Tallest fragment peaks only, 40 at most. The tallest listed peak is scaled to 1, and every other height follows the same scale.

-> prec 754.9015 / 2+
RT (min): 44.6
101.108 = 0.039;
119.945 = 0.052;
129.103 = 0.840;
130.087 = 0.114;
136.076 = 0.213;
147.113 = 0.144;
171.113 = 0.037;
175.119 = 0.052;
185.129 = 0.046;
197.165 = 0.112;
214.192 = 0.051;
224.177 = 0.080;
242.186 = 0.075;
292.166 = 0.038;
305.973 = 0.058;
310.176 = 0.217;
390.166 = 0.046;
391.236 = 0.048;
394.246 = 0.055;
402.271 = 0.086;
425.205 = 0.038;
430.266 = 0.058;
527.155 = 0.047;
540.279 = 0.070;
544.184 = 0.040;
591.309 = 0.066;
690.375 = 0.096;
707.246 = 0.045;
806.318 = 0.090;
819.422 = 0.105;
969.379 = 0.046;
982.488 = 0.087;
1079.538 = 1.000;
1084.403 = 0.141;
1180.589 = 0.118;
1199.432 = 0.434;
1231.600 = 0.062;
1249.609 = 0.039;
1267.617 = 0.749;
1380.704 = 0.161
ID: KISTPYEVSEISR (secure)
Chemical formula: C66H109N17O23
Monoisotopic mass: 1507.7882 Da
Error: +0.1 ppm
Share of listed intensity explained: 54%
Cleavages seen: 9 of 12
Neutral mass: 1507.788 Da
Interpreted peaks:
101.108 = 0.039 "a1";
119.945 = 0.052 "?";
129.103 = 0.840 "?";
130.087 = 0.114 "?";
136.076 = 0.213 "imm Y";
147.113 = 0.144 "?";
171.113 = 0.037 "?";
175.119 = 0.052 "y1";
185.129 = 0.046 "?";
197.165 = 0.112 "?";
214.192 = 0.051 "a2";
224.177 = 0.080 "b2-H2O";
242.186 = 0.075 "b2";
292.166 = 0.038 "?";
305.973 = 0.058 "?";
310.176 = 0.217 "?";
390.166 = 0.046 "PYE internal";
391.236 = 0.048 "?";
394.246 = 0.055 "?";
402.271 = 0.086 "a4";
425.205 = 0.038 "?";
430.266 = 0.058 "b4";
527.155 = 0.047 "?";
540.279 = 0.070 "y9++";
544.184 = 0.040 "?";
591.309 = 0.066 "y5";
690.375 = 0.096 "b6";
707.246 = 0.045 "?";
806.318 = 0.090 "?";
819.422 = 0.105 "b7";
969.379 = 0.046 "?";
982.488 = 0.087 "y8";
1079.538 = 1.000 "y9";
1084.403 = 0.141 "?";
1180.589 = 0.118 "y10";
1199.432 = 0.434 "?";
1231.600 = 0.062 "?";
1249.609 = 0.039 "y11-H2O";
1267.617 = 0.749 "y11";
1380.704 = 0.161 "y12"

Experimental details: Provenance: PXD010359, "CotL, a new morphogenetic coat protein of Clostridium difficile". Sample source (organism): Clostridioides difficile 630. The enzyme used for digestion was trypsin. Setup: Q Exactive HF, HCD.